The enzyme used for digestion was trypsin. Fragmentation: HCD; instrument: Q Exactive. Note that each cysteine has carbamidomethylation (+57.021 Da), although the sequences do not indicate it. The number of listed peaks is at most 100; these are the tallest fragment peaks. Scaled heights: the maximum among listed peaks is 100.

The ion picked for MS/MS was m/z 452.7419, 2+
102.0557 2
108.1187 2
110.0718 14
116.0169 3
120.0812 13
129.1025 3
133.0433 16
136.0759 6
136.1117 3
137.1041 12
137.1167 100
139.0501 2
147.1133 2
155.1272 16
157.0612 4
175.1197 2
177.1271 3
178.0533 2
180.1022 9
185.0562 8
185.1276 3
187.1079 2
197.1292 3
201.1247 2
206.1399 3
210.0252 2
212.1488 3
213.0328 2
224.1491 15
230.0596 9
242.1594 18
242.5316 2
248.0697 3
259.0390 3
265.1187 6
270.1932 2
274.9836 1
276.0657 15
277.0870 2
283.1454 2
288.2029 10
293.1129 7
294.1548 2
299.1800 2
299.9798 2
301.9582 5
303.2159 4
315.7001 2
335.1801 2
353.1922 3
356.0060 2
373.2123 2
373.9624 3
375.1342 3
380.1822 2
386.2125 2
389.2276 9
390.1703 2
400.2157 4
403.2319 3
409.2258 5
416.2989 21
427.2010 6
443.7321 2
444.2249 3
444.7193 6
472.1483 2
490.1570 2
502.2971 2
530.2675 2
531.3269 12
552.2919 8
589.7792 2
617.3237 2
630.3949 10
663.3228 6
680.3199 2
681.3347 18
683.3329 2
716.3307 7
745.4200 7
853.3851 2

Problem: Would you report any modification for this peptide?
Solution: Yes, as follows: a heavy SILAC label on K2 and a heavy SILAC label on K7.

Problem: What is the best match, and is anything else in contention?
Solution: SK(+8.01)EYFSK(+8.01) (prob. 99%)

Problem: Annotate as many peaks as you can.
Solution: {"imm(E)": 102.0557, "imm(F)": 120.0812, "imm(Y)": 136.0759, "y1-H2O": 137.1167, "y1": 155.1272, "b2-H2O": 206.1399, "b2": 224.1491, "y2": 242.1594, "b3-H2O": 335.1801, "b3": 353.1922, "y3": 389.2276, "y6-H2O++": 400.2157, "y6++": 409.2258, "parent-H2O++": 443.7321, "parent-NH3++": 444.2249, "y4": 552.2919, "b5": 663.3228, "y5": 681.3347}